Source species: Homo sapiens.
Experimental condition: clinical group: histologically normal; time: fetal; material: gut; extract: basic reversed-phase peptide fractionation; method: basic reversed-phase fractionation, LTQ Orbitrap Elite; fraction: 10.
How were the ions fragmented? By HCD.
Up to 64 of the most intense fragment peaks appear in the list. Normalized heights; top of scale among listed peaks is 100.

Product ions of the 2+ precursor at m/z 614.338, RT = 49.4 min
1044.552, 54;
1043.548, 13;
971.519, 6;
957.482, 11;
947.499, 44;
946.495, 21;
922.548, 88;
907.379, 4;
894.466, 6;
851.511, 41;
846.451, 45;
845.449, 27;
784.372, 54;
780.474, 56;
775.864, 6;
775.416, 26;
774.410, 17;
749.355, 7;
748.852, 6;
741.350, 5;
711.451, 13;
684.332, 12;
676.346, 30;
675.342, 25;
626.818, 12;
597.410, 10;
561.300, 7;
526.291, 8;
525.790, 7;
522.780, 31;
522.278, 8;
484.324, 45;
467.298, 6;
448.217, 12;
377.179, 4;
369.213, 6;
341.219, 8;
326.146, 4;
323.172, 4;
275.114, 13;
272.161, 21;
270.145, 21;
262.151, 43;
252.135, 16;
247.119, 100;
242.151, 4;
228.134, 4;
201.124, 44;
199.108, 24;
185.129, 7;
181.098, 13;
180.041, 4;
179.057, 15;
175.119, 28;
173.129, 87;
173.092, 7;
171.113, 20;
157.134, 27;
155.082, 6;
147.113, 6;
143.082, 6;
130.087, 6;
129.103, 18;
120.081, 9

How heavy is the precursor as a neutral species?
With 1.00728 as the proton mass, (m/z − 1.00728) × 2 = 1226.661 Da.

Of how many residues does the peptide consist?
Its length is 12 residues.

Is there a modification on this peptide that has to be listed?
The answer is no.

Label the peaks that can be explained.
y1+ 175.119
y2+ 262.151
y3+ 377.179
y4+ 448.217
y5+ 561.300
y6+ 675.342
y7+ 774.410
y8+ 845.449
y9+ 946.495
y10+ 1043.548
y10++ 522.278
b2+ 185.129
a2+ 157.134
PTA-H2O internal 252.135
PTA internal 270.145
TAV internal 272.161
PTAV internal 369.213

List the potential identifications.
AIPTAVNLADSR
Reliability: 99%

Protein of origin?
Serine/arginine repetitive matrix protein 2 (SRRM2, Q9UQ35), residues 2249 to 2260.